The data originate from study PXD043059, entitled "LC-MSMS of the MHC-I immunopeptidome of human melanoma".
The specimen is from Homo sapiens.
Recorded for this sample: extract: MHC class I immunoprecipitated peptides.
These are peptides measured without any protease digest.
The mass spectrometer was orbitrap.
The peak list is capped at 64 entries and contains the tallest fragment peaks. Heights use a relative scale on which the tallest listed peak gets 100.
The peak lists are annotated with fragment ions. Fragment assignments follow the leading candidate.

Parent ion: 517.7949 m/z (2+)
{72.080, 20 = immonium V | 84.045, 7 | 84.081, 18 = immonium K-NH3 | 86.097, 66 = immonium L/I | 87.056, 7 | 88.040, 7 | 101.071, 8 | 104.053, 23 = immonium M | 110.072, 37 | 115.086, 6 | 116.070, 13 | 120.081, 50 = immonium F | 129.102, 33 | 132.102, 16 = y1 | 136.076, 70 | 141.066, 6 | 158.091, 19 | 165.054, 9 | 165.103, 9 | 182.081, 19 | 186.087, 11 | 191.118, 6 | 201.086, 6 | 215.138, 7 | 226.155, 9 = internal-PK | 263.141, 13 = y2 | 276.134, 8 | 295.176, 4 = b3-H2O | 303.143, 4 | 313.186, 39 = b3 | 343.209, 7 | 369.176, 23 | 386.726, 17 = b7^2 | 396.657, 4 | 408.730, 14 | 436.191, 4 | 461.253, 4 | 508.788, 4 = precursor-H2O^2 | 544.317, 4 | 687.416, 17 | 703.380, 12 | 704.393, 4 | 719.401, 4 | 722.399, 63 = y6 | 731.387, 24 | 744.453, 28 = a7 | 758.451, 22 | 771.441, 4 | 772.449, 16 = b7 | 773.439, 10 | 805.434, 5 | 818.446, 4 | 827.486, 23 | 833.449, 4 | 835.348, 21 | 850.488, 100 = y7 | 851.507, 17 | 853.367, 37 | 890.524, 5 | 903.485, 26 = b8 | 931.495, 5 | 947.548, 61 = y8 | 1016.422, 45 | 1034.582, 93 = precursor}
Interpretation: SPKGRFVML (0.99)
Modified residues: none
Monoisotopic mass: 1033.5743 Da
Error: +0.9 ppm
Backbone bonds with an ion: 5 of 8
Source protein: F-box only protein 7 (FBXO7, Q9Y3I1)
Species: Homo sapiens
Residues whose order the peaks leave open: G4-V7